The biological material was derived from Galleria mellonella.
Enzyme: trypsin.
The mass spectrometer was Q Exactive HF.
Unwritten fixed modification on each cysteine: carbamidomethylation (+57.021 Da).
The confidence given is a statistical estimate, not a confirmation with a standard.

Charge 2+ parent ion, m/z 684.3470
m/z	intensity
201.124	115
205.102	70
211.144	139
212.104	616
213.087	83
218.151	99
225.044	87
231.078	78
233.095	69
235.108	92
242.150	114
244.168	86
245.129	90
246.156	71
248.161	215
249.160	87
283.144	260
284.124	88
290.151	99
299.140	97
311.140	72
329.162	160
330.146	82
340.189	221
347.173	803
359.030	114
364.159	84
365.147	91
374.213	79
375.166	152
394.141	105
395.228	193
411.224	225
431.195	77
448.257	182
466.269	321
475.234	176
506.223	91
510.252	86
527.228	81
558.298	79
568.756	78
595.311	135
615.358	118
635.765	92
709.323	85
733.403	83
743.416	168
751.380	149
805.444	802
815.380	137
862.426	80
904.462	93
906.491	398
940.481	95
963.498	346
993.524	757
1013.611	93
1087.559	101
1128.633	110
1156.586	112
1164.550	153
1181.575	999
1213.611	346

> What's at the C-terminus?
Lysine, symbol K.

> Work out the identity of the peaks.
248.161 y2 +TK, 395.228 y3 +F, 466.269 y4 +A, 595.311 y5 +E, 805.444 y7 +PL, 906.491 y8 +T, 993.524 y9 +S, 1156.586 y10 +Y, 1213.611 y11 +G, 212.104 b3 +GPG, 375.166 b4 +Y, 448.257 y4-H2O, 347.173 a4, 340.189 int PLE, 411.224 int PLEA, 506.223 int PGYST

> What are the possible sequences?
GPGYSTPLEAFTK
Reliability: 0.99
Alternative assignments: -

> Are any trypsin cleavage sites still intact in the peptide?
None.

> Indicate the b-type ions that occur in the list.
b3 and b4.